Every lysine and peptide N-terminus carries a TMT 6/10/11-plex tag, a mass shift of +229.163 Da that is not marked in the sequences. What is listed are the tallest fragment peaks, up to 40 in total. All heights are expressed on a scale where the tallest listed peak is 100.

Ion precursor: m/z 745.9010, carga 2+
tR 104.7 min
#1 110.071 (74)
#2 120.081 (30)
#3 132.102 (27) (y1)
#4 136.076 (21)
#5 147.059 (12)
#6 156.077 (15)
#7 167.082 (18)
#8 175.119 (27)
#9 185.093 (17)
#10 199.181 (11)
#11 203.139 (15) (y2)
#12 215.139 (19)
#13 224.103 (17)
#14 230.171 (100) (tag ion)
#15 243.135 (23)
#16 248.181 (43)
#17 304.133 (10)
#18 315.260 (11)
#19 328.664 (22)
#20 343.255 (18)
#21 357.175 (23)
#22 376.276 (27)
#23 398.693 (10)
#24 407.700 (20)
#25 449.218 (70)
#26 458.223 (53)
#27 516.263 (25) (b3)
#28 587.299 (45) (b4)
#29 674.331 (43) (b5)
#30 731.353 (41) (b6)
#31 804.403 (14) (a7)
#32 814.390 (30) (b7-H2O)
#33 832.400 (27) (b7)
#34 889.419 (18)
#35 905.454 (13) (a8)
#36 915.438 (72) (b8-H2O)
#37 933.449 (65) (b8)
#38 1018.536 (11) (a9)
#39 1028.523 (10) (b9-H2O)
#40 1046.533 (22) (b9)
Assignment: DGNASGTTLLEAL
Conf.: near certain, 99%
Modified residues: only the fixed ones
Formula: C60[13C]4H108N15[15N]O24
Theoretical neutral mass: 1489.7827 Da
Mass error: +3.2 ppm
Share of listed intensity explained: 48%
Backbone bonds with an ion: 9 of 12
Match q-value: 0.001

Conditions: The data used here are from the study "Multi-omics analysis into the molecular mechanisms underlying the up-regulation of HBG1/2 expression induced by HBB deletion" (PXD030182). Source species: Homo sapiens. Digestion: trypsin. Fragmentation was carried out by HCD, with LTQ Orbitrap as the instrument.